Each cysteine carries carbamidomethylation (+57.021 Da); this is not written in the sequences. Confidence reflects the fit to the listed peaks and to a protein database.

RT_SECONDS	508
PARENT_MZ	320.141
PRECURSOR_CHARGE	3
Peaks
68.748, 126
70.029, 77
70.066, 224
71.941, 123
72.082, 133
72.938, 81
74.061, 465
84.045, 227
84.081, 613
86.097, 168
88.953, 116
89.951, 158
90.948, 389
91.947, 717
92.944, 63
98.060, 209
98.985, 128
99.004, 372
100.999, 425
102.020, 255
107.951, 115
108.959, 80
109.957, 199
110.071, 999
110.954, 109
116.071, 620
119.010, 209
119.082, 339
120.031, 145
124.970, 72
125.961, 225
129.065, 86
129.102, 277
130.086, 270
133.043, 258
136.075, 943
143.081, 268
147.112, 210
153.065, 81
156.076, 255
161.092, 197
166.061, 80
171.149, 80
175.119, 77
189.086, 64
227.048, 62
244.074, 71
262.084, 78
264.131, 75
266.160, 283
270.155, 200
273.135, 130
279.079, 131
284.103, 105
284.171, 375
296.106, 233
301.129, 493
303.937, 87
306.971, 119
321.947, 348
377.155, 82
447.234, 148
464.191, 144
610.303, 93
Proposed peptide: STCYYHK
Confidence: moderate, 80%
Measured neutral mass: 957.401 Da
Interpreted peaks: 110.071 -> imm(H); 136.075 -> imm(Y); 84.081 -> imm(K-NH3); 74.061 -> y1++; 284.171 -> y2+; 266.160 -> y2-H2O+; 129.102 -> y1-H2O+; 130.086 -> y1-NH3+; 133.043 -> imm(C(cam)); 147.112 -> y1+; 161.092 -> a2+; 447.234 -> y3+; 464.191 -> int(YYH); 610.303 -> y4+; 377.155 -> y5-NH3++; 189.086 -> b2+

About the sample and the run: Biological source: Homo sapiens. The protein sample was treated with trypsin for digestion. Instrument = Q Exactive; fragmentation = HCD.